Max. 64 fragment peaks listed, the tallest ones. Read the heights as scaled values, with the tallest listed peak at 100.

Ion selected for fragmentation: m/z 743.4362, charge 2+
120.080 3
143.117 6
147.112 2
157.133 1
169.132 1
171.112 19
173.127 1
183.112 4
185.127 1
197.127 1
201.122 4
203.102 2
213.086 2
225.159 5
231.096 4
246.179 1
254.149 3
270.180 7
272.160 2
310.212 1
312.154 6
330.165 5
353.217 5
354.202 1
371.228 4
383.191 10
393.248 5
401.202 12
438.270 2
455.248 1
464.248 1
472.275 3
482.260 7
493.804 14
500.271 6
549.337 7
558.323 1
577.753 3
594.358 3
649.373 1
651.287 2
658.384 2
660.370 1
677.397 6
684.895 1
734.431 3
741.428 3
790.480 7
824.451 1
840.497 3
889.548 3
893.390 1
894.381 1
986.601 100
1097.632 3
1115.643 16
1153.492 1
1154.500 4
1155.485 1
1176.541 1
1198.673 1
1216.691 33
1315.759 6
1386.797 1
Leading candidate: VAVTEPVLQGVFVK - 0.99
Modifications: none; Theoretical neutral mass: 1484.8603 Da; Precursor mass error: -1.6 ppm; Share of listed intensity explained: 88%; Residues the ladder does not order: G10-V11
Peak annotations: 986.601 y9, 1216.691 y11, 171.112 b2, 1115.643 y10, 493.804 y9^2, 401.202 int AVTE, 549.337 y5, 790.480 y7, 270.180 b3, 482.260 b5-H2O, 143.117 a2, 312.154 int VTE-H2O, 677.397 y6, 1315.759 y12, 500.271 b5, 330.165 int VTE, 393.248 y3, 353.217 b4-H2O, 371.228 b4, 183.112 int VT-H2O, 231.096 int TE, 201.122 int VT, 120.080 imm F, 594.358 int PVLQGV, 472.275 a5, 254.149 int AVT-H2O, 734.431 p-H2O^2, 889.548 y8, 1097.632 y10-H2O, 147.112 y1, 272.160 int AVT, 213.086 int TE-H2O, 203.102 int TE-CO, 438.270 int PVLQ, 658.384 y12^2, 1386.797 y13, 246.179 y2, 169.132 int PV-CO, 1198.673 y11-H2O, 649.373 y12-H2O^2, 173.127 int VT-CO, 197.127 int PV, 660.370 y6-NH3, 684.895 y13-H2O^2, 558.323 y10^2, 310.212 int PVL

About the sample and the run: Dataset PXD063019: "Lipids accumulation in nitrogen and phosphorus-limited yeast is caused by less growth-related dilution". The study covers Yarrowia lipolytica and Rhodotorula toruloides. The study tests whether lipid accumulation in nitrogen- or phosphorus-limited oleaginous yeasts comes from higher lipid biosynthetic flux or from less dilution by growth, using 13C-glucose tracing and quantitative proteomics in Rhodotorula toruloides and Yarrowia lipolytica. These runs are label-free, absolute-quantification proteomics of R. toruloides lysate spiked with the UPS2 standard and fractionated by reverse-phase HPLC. Experimental condition: strain: IFO0880; material: cells; method: label-free data-dependent acquisition, Orbitrap Fusion Lumos. Digest: trypsin. The fragmentation method was HCD.